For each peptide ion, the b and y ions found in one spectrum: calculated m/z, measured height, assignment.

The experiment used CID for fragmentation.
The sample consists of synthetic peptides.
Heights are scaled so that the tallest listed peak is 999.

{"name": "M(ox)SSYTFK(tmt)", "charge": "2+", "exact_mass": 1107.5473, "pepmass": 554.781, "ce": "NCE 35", "ms2": [[235.075, 210, "b2"], [322.107, 80, "b3"], [376.276, 599, "y1"], [394.231, 20, "y4^2+"], [437.747, 20, "y5^2+"], [481.263, 30, "y6^2+"], [485.170, 100, "b4"], [523.344, 999, "y2"], [586.218, 140, "b5"], [624.392, 729, "y3"], [733.286, 90, "b6"], [787.455, 430, "y4"], [874.487, 230, "y5"], [961.519, 20, "y6"]]}

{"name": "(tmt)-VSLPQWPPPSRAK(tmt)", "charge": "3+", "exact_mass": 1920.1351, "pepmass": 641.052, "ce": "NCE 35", "ms2": [[302.211, 20, "y3^2+"], [329.239, 130, "b1"], [376.276, 80, "y1"], [394.253, 30, "y5^2+"], [416.271, 170, "b2"], [442.779, 80, "y6^2+"], [447.313, 70, "y2"], [491.306, 609, "y7^2+"], [529.355, 470, "b3"], [584.345, 210, "y8^2+"], [603.414, 20, "y3"], [626.407, 40, "b4"], [648.375, 10, "y9^2+"], [690.446, 20, "y4"], [696.901, 799, "y10^2+"], [737.922, 90, "b11^2+"], [753.443, 130, "y11^2+"], [754.466, 599, "b5"], [773.441, 40, "b12^2+"], [787.499, 100, "y5"], [796.959, 539, "y12^2+"], [884.552, 999, "y6"], [940.545, 320, "b6"], [981.604, 569, "y7"], [1037.598, 10, "b7"], [1134.651, 10, "b8"], [1167.684, 50, "y8"], [1392.795, 20, "y10"]]}

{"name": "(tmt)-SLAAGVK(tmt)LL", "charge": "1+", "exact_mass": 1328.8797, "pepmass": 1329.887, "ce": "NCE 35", "ms2": [[430.286, 30, "b2"], [501.323, 70, "b3"], [572.361, 80, "b4"], [602.444, 140, "y3"], [629.382, 140, "b5"], [701.512, 40, "y4"], [728.450, 180, "b6"], [758.534, 150, "y5"], [829.571, 170, "y6"], [900.608, 140, "y7"], [1013.692, 110, "y8"], [1085.708, 999, "b7"], [1198.792, 859, "b8"]]}

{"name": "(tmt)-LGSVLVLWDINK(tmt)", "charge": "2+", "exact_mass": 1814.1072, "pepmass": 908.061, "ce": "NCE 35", "ms2": [[343.254, 80, "b1"], [376.276, 250, "y1"], [400.276, 70, "b2"], [487.308, 230, "b3"], [490.319, 240, "y2"], [558.834, 140, "y7^2+"], [586.376, 400, "b4"], [603.403, 999, "y3"], [699.460, 749, "b5"], [718.430, 380, "y4"], [798.529, 989, "b6"], [911.613, 230, "b7"], [1017.593, 689, "y6"], [1097.692, 150, "b8"], [1116.661, 380, "y7"], [1212.719, 599, "b9"], [1229.745, 360, "y8"], [1325.803, 130, "b10"], [1328.814, 80, "y9"], [1415.846, 60, "y10"], [1439.846, 90, "b11"], [1472.867, 180, "y11"]]}

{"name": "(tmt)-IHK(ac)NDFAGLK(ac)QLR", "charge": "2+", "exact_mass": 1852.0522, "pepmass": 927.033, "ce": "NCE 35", "ms2": [[343.254, 140, "b1"], [416.262, 30, "y3"], [480.313, 130, "b2"], [513.782, 10, "b6^2+"], [577.811, 50, "b8^2+"], [586.367, 80, "y4"], [634.353, 10, "b9^2+"], [650.419, 150, "b3"], [687.380, 10, "y11^2+"], [699.451, 40, "y5"], [719.406, 70, "b10^2+"], [756.473, 539, "y6"], [764.462, 100, "b4"], [783.435, 80, "b11^2+"], [827.510, 140, "y7"], [839.978, 40, "b12^2+"], [879.489, 769, "b5"], [974.578, 999, "y8"], [1026.557, 80, "b6"], [1089.605, 140, "y9"], [1097.594, 120, "b7"], [1154.616, 40, "b8"], [1203.648, 370, "y10"], [1267.700, 100, "b9"], [1373.754, 270, "y11"], [1437.805, 60, "b10"], [1510.812, 380, "y12"], [1565.864, 40, "b11"], [1678.948, 70, "b12"]]}

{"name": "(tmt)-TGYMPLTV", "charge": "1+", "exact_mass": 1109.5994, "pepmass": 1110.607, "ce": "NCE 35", "ms2": [[331.218, 10, "b1"], [388.239, 90, "b2"], [429.271, 30, "y4"], [551.303, 529, "b3"], [560.311, 20, "y5"], [682.343, 999, "b4"], [779.396, 60, "b5"], [892.480, 400, "b6"], [993.528, 559, "b7"]]}

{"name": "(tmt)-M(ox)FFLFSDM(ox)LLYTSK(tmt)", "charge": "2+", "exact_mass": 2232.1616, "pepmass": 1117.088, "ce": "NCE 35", "ms2": [[376.276, 477, "y1"], [377.206, 233, "b1"], [463.308, 433, "y2"], [524.274, 166, "b2"], [564.355, 621, "y3"], [608.328, 78, "y8^2+"], [671.342, 433, "b3"], [725.378, 22, "y10^2+"], [727.419, 999, "y4"], [781.921, 33, "y11^2+"], [784.427, 500, "b4"], [840.503, 533, "y5"], [855.455, 22, "y12^2+"], [928.989, 78, "y13^2+"], [931.495, 511, "b5"], [953.587, 311, "y6"], [1018.527, 377, "b6"], [1100.622, 755, "y7"], [1133.554, 566, "b7"], [1215.649, 289, "y8"], [1280.589, 89, "b8"], [1302.681, 611, "y9"], [1393.673, 122, "b9"], [1449.750, 611, "y10"], [1506.757, 233, "b10"], [1562.834, 222, "y11"], [1669.821, 155, "b11"], [1709.902, 222, "y12"], [1770.868, 67, "b12"], [1856.971, 244, "y13"], [1857.900, 211, "b13"]]}

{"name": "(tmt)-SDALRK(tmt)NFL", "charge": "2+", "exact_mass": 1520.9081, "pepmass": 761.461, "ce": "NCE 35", "ms2": [[317.202, 30, "b1"], [432.229, 260, "b2"], [503.266, 40, "b3"], [510.332, 10, "y6^2+"], [545.850, 999, "y7^2+"], [565.358, 40, "b6^2+"], [603.364, 90, "y8^2+"], [616.350, 40, "b4"], [622.380, 260, "b7^2+"], [695.914, 420, "b8^2+"], [750.471, 70, "y4"], [772.451, 50, "b5"], [906.572, 30, "y5"], [1019.656, 20, "y6"], [1090.693, 260, "y7"], [1205.720, 30, "y8"]]}

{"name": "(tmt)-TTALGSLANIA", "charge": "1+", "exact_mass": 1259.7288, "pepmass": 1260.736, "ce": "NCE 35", "ms2": [[432.266, 182, "b2"], [503.303, 454, "b3"], [588.335, 91, "y6"], [616.387, 636, "b4"], [673.408, 363, "b5"], [758.441, 45, "y8"], [760.440, 772, "b6"], [873.524, 681, "b7"], [930.525, 45, "y10"], [944.561, 908, "b8"], [1058.604, 999, "b9"], [1171.688, 726, "b10"]]}

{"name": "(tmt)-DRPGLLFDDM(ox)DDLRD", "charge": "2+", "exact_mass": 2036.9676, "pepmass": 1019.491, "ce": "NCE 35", "ms2": [[345.197, 64, "b1"], [403.230, 569, "y3"], [501.298, 75, "b2"], [518.257, 311, "y4"], [572.322, 21, "b8^2+"], [629.835, 21, "b9^2+"], [633.284, 32, "y5"], [655.372, 11, "b4"], [692.308, 21, "y11^2+"], [720.819, 21, "y12^2+"], [760.866, 21, "b11^2+"], [768.457, 11, "b5"], [769.346, 32, "y13^2+"], [780.319, 387, "y6"], [818.380, 32, "b12^2+"], [847.396, 483, "y14^2+"], [874.922, 21, "b13^2+"], [881.541, 43, "b6"], [895.346, 569, "y7"], [952.972, 537, "b14^2+"], [1010.373, 97, "y8"], [1028.609, 32, "b7"], [1143.636, 999, "b8"], [1157.442, 32, "y9"], [1258.663, 644, "b9"], [1383.610, 11, "y11"], [1405.698, 32, "b10"], [1440.631, 32, "y12"], [1520.725, 236, "b11"], [1537.684, 64, "y13"], [1635.752, 354, "b12"], [1693.785, 11, "y14"], [1748.836, 11, "b13"]]}

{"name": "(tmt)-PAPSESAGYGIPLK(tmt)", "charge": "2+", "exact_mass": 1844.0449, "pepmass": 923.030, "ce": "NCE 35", "ms2": [[376.276, 240, "y1"], [398.260, 170, "b2"], [489.360, 30, "y2"], [582.345, 30, "b4"], [586.413, 999, "y3"], [699.497, 50, "y4"], [711.387, 150, "b5"], [756.518, 130, "y5"], [798.419, 80, "b6"], [869.457, 110, "b7"], [926.478, 30, "b8"], [976.603, 110, "y7"], [1047.640, 70, "y8"], [1089.541, 130, "b9"], [1134.672, 130, "y9"], [1146.563, 320, "b10"], [1259.647, 729, "b11"], [1263.715, 30, "y10"], [1350.747, 20, "y11"], [1447.799, 280, "y12"], [1469.784, 80, "b13"], [1518.837, 20, "y13"]]}

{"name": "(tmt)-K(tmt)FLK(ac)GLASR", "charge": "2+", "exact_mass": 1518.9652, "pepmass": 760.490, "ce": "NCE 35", "ms2": [[262.151, 30, "y2"], [333.188, 140, "y3"], [446.272, 90, "y4"], [503.294, 290, "y5"], [509.347, 300, "b4^2+"], [537.857, 669, "b5^2+"], [587.428, 509, "b1"], [594.399, 999, "b6^2+"], [629.918, 739, "b7^2+"], [673.399, 909, "y6"], [734.497, 230, "b2"], [786.483, 220, "y7"], [847.581, 240, "b3"], [933.552, 729, "y8"], [1017.686, 380, "b4"], [1074.708, 200, "b5"], [1187.792, 210, "b6"], [1258.829, 210, "b7"], [1345.861, 360, "b8"]]}

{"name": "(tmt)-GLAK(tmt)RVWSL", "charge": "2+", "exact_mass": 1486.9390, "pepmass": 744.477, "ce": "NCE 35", "ms2": [[287.192, 100, "b1"], [400.276, 130, "b2"], [405.213, 10, "y3"], [414.789, 100, "b4^2+"], [471.313, 549, "b3"], [492.840, 500, "b5^2+"], [504.282, 30, "y4"], [509.324, 40, "y6^2+"], [542.374, 559, "b6^2+"], [544.843, 70, "y7^2+"], [601.385, 100, "y8^2+"], [635.413, 999, "b7^2+"], [660.383, 150, "y5"], [678.929, 979, "b8^2+"], [828.571, 120, "b4"], [984.672, 20, "b5"], [1017.641, 130, "y6"], [1083.740, 30, "b6"], [1088.678, 220, "y7"], [1201.762, 100, "y8"], [1269.820, 20, "b7"]]}